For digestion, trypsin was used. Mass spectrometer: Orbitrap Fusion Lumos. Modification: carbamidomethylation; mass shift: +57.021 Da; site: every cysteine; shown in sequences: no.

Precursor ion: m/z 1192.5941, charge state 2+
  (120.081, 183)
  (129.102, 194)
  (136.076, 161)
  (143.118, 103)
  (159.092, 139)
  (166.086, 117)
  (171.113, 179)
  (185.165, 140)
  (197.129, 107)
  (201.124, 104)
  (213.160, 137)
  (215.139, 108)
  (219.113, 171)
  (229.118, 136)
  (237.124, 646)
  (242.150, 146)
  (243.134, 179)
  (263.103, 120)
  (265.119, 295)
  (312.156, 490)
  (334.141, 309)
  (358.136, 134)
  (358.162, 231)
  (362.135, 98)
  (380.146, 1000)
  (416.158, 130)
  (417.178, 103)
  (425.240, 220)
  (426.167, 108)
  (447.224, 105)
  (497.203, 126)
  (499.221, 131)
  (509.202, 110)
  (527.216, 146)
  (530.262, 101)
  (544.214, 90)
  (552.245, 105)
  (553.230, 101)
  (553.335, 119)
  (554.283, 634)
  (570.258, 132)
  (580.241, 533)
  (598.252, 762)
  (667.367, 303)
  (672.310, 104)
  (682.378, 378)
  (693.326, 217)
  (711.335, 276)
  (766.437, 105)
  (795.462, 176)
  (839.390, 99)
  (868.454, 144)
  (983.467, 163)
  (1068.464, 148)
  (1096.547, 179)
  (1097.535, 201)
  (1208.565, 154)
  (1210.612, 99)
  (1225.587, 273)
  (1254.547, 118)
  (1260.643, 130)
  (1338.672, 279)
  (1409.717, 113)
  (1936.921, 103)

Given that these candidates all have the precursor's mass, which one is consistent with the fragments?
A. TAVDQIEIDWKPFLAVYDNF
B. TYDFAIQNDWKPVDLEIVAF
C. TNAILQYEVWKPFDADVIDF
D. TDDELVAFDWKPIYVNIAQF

Option B: TYDFAIQNDWKPVDLEIVAF.

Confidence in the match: very strong
Marked peaks: y1 (166.086) | y2 (237.124) | b2 (265.119) | b3 (380.146) | b4 (527.216) | b5 (598.252) | b6 (711.335) | b7 (839.390) | b9 (1068.464) | b10 (1254.547) | y2-H2O (219.113) | b3-H2O (362.135) | b4-H2O (509.202) | b5-H2O (580.241) | b6-H2O (693.326) | a4 (499.221) | a5 (570.258) | internal PVD (312.156) | internal DFA (334.141) | internal QND (358.136) | internal DLE (358.162) | internal NDW (416.158) | internal PVDL (425.240) | internal YDF (426.167) | internal DFAI (447.224) | internal YDFA (497.203) | internal QNDW (544.214) | internal PVDLE (554.283) | internal PVDLEI (667.367) | immonium F (120.081) | immonium Y (136.076) | immonium W (159.092)